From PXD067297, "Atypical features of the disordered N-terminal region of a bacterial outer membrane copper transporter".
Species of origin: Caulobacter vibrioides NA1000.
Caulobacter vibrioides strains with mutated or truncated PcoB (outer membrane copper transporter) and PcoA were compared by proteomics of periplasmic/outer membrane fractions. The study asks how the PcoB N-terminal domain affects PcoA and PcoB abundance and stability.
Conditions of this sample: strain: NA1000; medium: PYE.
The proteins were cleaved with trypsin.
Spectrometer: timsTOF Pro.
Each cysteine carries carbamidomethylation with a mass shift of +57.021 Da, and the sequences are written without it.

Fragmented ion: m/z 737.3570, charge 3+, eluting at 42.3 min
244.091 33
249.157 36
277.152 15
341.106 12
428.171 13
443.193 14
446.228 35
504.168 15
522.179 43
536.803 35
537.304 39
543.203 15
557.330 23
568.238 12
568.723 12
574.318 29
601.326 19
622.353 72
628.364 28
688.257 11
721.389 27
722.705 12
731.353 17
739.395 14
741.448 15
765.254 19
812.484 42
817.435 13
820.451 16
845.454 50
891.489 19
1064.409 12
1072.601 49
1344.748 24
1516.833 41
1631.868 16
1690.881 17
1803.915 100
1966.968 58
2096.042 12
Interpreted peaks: y4 (446.23) | y5 (574.32) | y6 (721.39) | y7 (820.45) | y8 (891.49) | y12++ (622.35) | y13 (1344.75) | y15 (1516.83) | y16 (1631.87) | y18 (1803.92) | y19 (1966.97) | b3 (244.09) | b5 (522.18) | b8 (765.25) | b11 (1064.41) | b5-H2O (504.17) | precursor-H2O+++ (731.35)
Suggested sequence: N(deam)GAYDGDATTPALAAVFKPSDK [probable]
Theoretical neutral mass: 2209.0539 Da
Mass error: -2.1 ppm
Cleavages seen: 14 of 21
From protein: TonB-dependent receptor (CCNA_03023, A0A0H3CAJ6)
Taxon: Caulobacter vibrioides